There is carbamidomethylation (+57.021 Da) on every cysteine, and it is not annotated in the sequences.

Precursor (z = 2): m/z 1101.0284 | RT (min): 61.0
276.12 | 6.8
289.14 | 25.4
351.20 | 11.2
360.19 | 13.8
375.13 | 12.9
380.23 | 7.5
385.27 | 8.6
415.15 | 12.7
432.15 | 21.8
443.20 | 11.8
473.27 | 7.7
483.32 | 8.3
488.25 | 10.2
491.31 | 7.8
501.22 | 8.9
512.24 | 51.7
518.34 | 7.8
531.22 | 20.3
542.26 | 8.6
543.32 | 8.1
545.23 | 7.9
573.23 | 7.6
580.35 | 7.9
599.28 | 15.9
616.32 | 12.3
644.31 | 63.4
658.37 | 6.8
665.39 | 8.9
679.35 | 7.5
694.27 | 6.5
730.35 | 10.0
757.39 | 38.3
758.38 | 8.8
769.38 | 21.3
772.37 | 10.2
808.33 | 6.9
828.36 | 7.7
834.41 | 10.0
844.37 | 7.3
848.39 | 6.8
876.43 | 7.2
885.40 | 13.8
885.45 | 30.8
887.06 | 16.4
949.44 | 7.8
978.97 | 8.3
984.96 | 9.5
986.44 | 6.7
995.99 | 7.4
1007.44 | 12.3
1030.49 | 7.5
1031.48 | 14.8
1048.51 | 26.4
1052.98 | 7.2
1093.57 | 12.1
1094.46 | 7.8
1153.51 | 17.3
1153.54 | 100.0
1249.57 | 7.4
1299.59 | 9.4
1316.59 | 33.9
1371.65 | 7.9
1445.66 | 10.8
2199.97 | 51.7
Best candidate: DVCGVLLQYPATDGSISDYK 90%
Mods: only the fixed ones
Elemental formula: C96H149N23O34S
Error: +2.9 ppm
Share of listed intensity explained: 49%
Cleavages seen: 9 of 19
Observed mass: 2200.042 Da
Residues whose order the peaks leave open: D1-C3, P10-D13, G14-I16, S17-K20
Assignments: 512.24: y4, 769.38: y7, 1153.54: y11, 1316.59: y12, 375.13: b3, 432.15: b4, 531.22: b5, 644.31: b6, 757.39: b7, 885.45: b8, 1048.51: b9, 1299.59: y12-NH3, 876.43: y16-H2O 2+, 984.96: y18-H2O 2+, 1030.49: b9-H2O, 1031.48: b9-NH3, 616.32: a6

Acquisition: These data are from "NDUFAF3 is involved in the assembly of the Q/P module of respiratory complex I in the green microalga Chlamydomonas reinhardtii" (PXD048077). Sample: Chlamydomonas reinhardtii. Conditions of this sample: material: purified mitochondria; extract: immunoprecipitation eluate. Protein cleavage by trypsin. Instrument | Q Exactive.